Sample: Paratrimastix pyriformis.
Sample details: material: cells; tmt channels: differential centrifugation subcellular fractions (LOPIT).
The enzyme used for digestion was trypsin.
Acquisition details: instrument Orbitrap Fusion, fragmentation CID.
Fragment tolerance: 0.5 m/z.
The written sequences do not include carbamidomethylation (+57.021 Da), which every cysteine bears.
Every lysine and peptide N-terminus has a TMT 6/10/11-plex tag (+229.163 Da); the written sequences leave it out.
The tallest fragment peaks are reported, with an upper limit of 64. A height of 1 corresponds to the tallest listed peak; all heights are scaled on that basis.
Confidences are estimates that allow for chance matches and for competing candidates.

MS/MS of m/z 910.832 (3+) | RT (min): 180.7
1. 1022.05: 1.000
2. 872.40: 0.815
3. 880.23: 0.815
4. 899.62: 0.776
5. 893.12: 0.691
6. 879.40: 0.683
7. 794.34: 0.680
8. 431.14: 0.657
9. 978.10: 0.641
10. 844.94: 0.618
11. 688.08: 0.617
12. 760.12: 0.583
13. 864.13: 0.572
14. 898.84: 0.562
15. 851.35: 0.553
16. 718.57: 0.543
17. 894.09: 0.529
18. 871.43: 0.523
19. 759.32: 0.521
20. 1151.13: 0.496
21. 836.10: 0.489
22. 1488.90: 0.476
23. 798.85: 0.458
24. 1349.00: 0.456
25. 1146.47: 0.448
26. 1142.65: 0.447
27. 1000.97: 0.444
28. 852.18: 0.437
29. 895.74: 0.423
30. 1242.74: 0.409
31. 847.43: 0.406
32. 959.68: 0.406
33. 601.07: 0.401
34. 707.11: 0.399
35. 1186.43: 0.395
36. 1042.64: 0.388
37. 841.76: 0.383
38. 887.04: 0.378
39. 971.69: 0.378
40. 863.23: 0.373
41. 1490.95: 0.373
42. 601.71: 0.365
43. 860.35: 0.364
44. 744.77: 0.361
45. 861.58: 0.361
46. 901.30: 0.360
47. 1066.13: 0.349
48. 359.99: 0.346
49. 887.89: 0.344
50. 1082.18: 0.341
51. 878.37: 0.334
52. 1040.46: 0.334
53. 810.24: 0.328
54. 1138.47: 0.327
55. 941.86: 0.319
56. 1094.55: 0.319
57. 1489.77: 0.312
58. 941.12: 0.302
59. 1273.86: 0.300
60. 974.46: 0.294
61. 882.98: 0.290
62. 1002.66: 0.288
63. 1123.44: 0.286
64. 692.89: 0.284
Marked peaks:
- y3, 359.99
- y4, 431.14
- b12 2+, 744.77
- y8, 759.32
- y9, 872.40
- y17 2+, 879.40
- b7, 974.46
- b17 2+, 1022.05
- y20 2+, 1066.13
- y21 2+ or b19 2+, 1094.55
- y22 2+, 1151.13
Proposed peptides:
#1 SLIGFNLGQ(deam)LTNPWSLASGLAANR (60%)
#2 SLIGFNLGQLTN(deam)PWSLASGLAANR (30%)
#3 SLIGFN(deam)LGQLTNPWSLASGLAANR (5%)
These differ only in where the modification sits.
Source protein: E3 ubiquitin-protein ligase HERC2 (PAPYR_6903, A0ABQ8UH86)
Taxon: Paratrimastix pyriformis
Observed mass: 2729.474 Da